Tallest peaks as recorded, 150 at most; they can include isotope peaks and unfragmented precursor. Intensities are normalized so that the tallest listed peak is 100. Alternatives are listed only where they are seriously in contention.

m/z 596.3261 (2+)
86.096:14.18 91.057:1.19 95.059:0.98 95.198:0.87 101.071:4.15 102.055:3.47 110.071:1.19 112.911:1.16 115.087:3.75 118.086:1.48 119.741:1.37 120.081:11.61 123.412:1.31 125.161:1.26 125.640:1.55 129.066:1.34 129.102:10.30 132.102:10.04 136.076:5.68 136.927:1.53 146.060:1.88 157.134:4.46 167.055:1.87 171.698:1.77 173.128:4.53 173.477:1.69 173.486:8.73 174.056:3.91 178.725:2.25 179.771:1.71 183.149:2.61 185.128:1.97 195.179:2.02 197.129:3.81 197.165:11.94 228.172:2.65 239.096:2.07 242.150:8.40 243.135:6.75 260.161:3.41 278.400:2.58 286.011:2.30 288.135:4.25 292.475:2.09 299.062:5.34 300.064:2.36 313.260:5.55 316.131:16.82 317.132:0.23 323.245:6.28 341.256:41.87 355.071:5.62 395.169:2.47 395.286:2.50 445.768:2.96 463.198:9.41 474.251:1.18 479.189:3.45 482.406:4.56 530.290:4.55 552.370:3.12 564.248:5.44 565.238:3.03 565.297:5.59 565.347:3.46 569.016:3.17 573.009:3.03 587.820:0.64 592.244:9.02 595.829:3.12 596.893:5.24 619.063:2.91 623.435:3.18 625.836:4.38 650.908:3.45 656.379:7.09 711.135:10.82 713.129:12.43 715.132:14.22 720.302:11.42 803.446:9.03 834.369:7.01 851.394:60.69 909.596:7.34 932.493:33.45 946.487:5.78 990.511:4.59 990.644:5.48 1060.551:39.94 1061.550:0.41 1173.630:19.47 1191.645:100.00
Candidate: KIVWEFEQL
Conf.: confident
Mods: none
Elemental formula: C58H86N12O15
Precursor mass error: +3.4 ppm
Matched intensity: 57%
Protein match: Zinc finger protein RFP (TRIM27, P14373)
Organism: Homo sapiens
Stretches of unproven order: K1-V3, W4-E5
Ions assigned:
precursor 1191.65
y6 851.39
b3 341.26
b8 1060.55
b7 932.49
imm. L/I 86.10
imm. F 120.08
y1 132.10
int(WEF) 463.20
b6 803.45
int(WEFE) 592.24
y2-H2O 242.15
b5 656.38
y6-NH3 834.37
y2-NH3 243.14
b3-H2O 323.25
a3 313.26
imm. Q 101.07
imm. E 102.06
y2 260.16
b8 isotope 1061.55

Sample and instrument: The sample originates from Homo sapiens. Recorded for this sample: run type: fraction series; strain: SK-N-MC expressing HLA-A*02:01; material: cells; health: Ewing sarcoma; treatment: untreated; extract: HLA class I peptides (bb7.2 immunoprecipitation); fraction: 2. The spectra come from peptides that were not subjected to protease digestion. Spectrometer: Orbitrap Fusion.